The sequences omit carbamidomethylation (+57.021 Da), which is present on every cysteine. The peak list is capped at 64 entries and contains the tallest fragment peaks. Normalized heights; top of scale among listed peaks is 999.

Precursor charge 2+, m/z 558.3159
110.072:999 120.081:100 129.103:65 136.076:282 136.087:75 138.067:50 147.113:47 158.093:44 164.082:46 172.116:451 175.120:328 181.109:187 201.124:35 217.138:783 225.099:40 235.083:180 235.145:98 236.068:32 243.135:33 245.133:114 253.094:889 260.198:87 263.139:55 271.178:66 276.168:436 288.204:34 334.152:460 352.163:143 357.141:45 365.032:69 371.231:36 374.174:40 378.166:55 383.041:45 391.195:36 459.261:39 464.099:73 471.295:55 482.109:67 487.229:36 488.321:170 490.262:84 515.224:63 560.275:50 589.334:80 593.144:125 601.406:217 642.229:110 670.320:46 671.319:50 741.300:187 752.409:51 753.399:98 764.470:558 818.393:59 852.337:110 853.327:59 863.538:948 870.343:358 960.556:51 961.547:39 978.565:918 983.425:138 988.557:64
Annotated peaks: y1 +R = 175.120, y2 +I = 288.204, y4 +SL = 488.321, y5 +I = 601.406, y6 +Y = 764.470, y7 +V = 863.538, y8 +D = 978.565, b2 +HD = 253.094, b3 +V = 352.163, b4 +Y = 515.224, y1-NH3 = 158.093, y2-NH3 = 271.178, y4-NH3 = 471.295, y8-H2O = 960.556, y8-NH3 = 961.547, b2-H2O = 235.083, b3-H2O = 334.152, a2 = 225.099, a4 = 487.229, IS internal = 201.124, VY-CO internal = 235.145, VY internal = 263.139, DVY internal = 378.166, Imm-H = 110.072, Imm-Y = 136.076
Sequences that fit: {"HDVYISLIR": "99%"}
Chemical formula: C51H82N14O14 | Theoretical neutral mass: 1114.6135 Da | Precursor mass error: +3.4 ppm | Share of listed intensity explained: 59% | Organism: Homo sapiens | Neutral mass: 1114.617 Da

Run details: The sample was obtained from Homo sapiens. Precursors were fragmented using HCD.